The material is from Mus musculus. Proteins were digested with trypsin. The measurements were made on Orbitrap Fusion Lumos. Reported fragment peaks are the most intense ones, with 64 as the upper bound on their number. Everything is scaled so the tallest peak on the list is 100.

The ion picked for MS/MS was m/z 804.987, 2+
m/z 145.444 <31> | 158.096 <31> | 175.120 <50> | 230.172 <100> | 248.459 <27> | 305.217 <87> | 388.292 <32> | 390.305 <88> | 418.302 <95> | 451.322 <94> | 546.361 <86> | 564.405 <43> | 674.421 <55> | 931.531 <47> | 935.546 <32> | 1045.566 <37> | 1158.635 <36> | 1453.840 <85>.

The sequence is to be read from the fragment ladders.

Precursor m/z 804.987 at 2+ works out to 1607.959 Da neutral mass.

y series | from C-terminus | start H2O + H+ (19.018):
y1 451.322: +432.304 = K(+304.21)
y2 564.405: +113.083 = L/I
y ion 935.546: +371.141 = a gap (residues unknown)
Between the last y ion and the whole peptide (MH+): 673.42 = a gap (residues unknown)

Series: b; read from: N-terminus; start: a proton (1.007):
b1 418.302: +417.295 = L/I with the terminal +304.21
b2 546.361: +128.059 = Q
b3 674.421: +128.060 = Q
b5 931.531: +257.110 = possibly A + W, or E + Q (order not shown)
b6 1045.566: +114.035 = N
b7 1158.635: +113.069 = L/I
Mass difference, last b ion to MH+ minus H2O: 432.32 = K(+304.21)

Sequence with mass gaps: (+304.21)-LQQ[gap 257.110]NLK(+304.21). Mass does not tell L from I, so L stands for either.

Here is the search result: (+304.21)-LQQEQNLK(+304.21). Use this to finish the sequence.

- EQ: calculated 257.101, observed 257.110
Its calculated mass is 1607.949 Da, and the precursor gives 1607.959.

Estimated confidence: 99%
What each peak is:
intact tag: 305.217
a1: 390.305
b1: 418.302
y1: 451.322
b2: 546.361
y2: 564.405
b3: 674.421
b5: 931.531
y5: 935.546
b6: 1045.566
b7: 1158.635